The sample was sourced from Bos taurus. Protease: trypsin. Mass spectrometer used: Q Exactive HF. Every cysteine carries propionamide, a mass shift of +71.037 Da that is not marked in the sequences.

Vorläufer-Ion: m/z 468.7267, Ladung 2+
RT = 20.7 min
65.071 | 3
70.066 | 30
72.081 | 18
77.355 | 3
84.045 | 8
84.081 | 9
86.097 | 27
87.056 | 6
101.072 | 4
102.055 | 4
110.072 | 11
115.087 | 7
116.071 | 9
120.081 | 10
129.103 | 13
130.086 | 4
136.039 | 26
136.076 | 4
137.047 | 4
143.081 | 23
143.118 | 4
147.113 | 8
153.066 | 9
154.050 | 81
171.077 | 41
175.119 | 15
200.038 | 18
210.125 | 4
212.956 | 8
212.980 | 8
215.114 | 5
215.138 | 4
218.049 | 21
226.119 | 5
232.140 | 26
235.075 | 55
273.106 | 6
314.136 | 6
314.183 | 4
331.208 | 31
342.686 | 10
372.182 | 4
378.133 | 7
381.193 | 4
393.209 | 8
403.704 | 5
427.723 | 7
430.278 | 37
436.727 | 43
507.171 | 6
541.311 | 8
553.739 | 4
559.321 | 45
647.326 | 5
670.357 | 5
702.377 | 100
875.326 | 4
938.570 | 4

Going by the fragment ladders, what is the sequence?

In neutral form, the 2+ precursor at m/z 468.7267 has a mass of 935.439 Da.

For the y series, read from the C-terminus and start from water plus a proton (19.018):
y1 175.119: +156.101 = R
y2 232.140: +57.021 = G
y3 331.208: +99.068 = V
y4 430.278: +99.070 = V
y5 559.321: +129.043 = E
y6 702.377: +143.056 = E(+14.02)
Delta (MH+ - last y): 234.07 = a gap that could be M(+15.99) + S

b series, N-terminal residue first, counted from a proton (1.007):
b2 235.075: +234.068 = a gap that could be M(+15.99) + S
b3 378.133: +143.058 = E(+14.02)
b4 507.171: +129.038 = E

These singly charged ions give only part of the sequence: [234.068]E(me)EVVGR.

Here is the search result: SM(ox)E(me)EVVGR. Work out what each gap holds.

234.068 = SM(ox) (calculated 234.067)
The whole peptide comes to 935.438 Da, against 935.439 measured.

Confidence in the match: 90%
Fragment assignments:
y1: 175.12
y2: 232.14
y3: 331.21
y4: 430.28
y5: 559.32
y6: 702.38
b2: 235.08
b3: 378.13
b4: 507.17
y2-NH3: 215.11
y3-NH3: 314.18
y5-H2O: 541.31
y6-H2O++: 342.69
b2-CH4SO: 171.08
b3-CH4SO: 314.14
parent-CH4SO++: 436.73
int(E(me)E): 273.11
imm V: 72.08
imm E-H2O: 84.05
imm E: 102.06